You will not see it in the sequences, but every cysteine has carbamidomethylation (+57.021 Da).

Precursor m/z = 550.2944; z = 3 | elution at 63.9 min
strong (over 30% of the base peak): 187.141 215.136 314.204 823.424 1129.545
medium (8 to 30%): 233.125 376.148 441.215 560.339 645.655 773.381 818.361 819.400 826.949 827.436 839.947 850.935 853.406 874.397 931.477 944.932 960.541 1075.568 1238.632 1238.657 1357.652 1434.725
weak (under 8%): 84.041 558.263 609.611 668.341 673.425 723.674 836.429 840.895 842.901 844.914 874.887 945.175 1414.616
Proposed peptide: TLVPYDGETILNSVK
Probability: 0.99
Theoretical neutral mass: 1647.8720 Da
Error: -6.4 ppm
Bond coverage: 7 of 14
Order not shown by the fragments: T1-L2, G7-T9, L11-K15
Fragment annotation:
  187.141 a2
  215.136 b2
  314.204 b3
  376.148 int PYD
  560.339 y5
  668.341 y12^2
  673.425 y6
  960.541 y9
  1075.568 y10
  1238.632 y11
  1434.725 y13

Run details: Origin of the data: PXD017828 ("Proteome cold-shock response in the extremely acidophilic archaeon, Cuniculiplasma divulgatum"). Organism: Cuniculiplasma divulgatum. Recorded for this sample: strain: S5 (JCM 30642T); material: cells; medium: modified DSMZ medium 88. The protease used was trypsin.